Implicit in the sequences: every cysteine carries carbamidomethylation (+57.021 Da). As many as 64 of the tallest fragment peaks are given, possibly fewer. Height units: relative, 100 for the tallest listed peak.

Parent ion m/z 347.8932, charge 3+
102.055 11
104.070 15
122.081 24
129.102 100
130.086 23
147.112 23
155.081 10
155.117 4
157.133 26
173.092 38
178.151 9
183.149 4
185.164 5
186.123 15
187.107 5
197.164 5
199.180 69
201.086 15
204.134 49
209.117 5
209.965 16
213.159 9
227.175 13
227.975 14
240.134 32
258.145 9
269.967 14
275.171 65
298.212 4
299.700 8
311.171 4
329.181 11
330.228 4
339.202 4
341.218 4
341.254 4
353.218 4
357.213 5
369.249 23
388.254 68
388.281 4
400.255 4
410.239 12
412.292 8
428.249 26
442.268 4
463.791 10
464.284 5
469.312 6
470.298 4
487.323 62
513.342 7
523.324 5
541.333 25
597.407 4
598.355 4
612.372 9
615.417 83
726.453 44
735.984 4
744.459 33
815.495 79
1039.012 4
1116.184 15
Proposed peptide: LLAEKVLAGK
ID confidence: 99%
Mods: none; Monoisotopic mass: 1040.6594 Da; Source protein: Guanine nucleotide-binding protein G(s) subunit alpha isoforms short (GNAS, P63092); Protein's organism: Homo sapiens; Observed mass: 1040.658 Da; Residues the ladder does not order: none
Explained peaks:
102.055 11 Imm-E
104.070 15 unknown
122.081 24 unknown
129.102 100 y1-H2O
130.086 23 y1-NH3
147.112 23 y1
155.081 10 unknown
155.117 4 unknown
157.133 26 unknown
173.092 38 int. AE-CO
178.151 9 unknown
183.149 4 unknown
185.164 5 int. VL-CO
186.123 15 y2-H2O
187.107 5 y2-NH3
197.164 5 unknown
199.180 69 a2
201.086 15 int. AE
204.134 49 y2
209.117 5 unknown
209.965 16 unknown
213.159 9 int. VL
227.175 13 b2
227.975 14 unknown
240.134 32 unknown
258.145 9 y3-NH3
269.967 14 unknown
275.171 65 y3
298.212 4 b3
299.700 8 y6-NH3 2+
311.171 4 int. AEK-H2O
329.181 11 int. AEK
330.228 4 unknown
339.202 4 int. EKV-H2O
341.218 4 int. VLAG
341.254 4 int. KVL
353.218 4 unknown
357.213 5 int. EKV
369.249 23 unknown
388.254 68 y4
388.281 4 unknown
400.255 4 unknown
410.239 12 unknown
412.292 8 int. KVLA
428.249 26 int. AEKV
442.268 4 int. LAEK
463.791 10 unknown
464.284 5 unknown
469.312 6 unknown
470.298 4 y5-NH3
487.323 62 y5
513.342 7 unknown
523.324 5 unknown
541.333 25 unknown
597.407 4 unknown
598.355 4 unknown
612.372 9 unknown
615.417 83 y6
726.453 44 y7-H2O
735.984 4 unknown
744.459 33 y7
815.495 79 y8
1039.012 4 unknown
1116.184 15 unknown

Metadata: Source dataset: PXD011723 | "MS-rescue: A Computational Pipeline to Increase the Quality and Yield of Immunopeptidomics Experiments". The analysed material came from Homo sapiens. The peptides went into the measurement without being digested by a protease. Which instrument? Orbitrap Fusion Lumos.